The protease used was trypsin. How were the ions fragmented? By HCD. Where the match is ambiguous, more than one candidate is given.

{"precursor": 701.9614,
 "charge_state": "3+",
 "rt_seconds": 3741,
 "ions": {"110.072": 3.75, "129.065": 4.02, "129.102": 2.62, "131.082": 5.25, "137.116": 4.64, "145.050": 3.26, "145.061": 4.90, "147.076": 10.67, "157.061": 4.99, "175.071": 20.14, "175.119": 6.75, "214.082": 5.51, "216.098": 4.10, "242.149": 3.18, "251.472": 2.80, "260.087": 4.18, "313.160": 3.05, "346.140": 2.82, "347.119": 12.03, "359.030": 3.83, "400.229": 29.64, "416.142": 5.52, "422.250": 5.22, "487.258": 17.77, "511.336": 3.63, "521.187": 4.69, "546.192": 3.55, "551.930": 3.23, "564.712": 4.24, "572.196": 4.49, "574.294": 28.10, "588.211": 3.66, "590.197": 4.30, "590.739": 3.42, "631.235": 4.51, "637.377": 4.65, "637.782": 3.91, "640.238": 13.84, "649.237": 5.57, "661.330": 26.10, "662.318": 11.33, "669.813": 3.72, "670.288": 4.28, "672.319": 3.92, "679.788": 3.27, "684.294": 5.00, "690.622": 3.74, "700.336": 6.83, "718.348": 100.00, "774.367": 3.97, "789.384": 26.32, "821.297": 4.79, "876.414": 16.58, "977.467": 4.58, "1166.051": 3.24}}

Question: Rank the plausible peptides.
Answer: SSGN[+0.9840]SSSSGSGSGSTSAGSSSPGAR
Est. probability: 99%

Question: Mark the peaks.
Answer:
129.065 → internal AG
145.061 → internal SG
147.076 → a2+
157.061 → b2-H2O+
175.071 → b2+
175.119 → y1+
214.082 → b3-H2O+
216.098 → internal SAG
260.087 → internal SGN[+0.9840]
347.119 → b4+
400.229 → y4+
416.142 → b5-H2O+
487.258 → y5+
521.187 → b6+
574.294 → y6+
590.197 → b7-H2O+
661.330 → y7+
700.336 → y8-H2O+
718.348 → y8+
789.384 → y9+
821.297 → b10-H2O+
876.414 → y10+
977.467 → y11+

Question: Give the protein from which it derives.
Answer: Aspartyl/asparaginyl beta-hydroxylase (ASPH, Q12797), residues 9 to 33.

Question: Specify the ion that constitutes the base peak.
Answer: The ion y8+ accounts for m/z 718.348: the last 8 residues (GSSSPGAR), charge 1+.

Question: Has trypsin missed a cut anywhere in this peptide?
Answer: Zero.

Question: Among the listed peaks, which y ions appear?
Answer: y1, y4, y5, y6, y7, y8, y9, y10 and y11.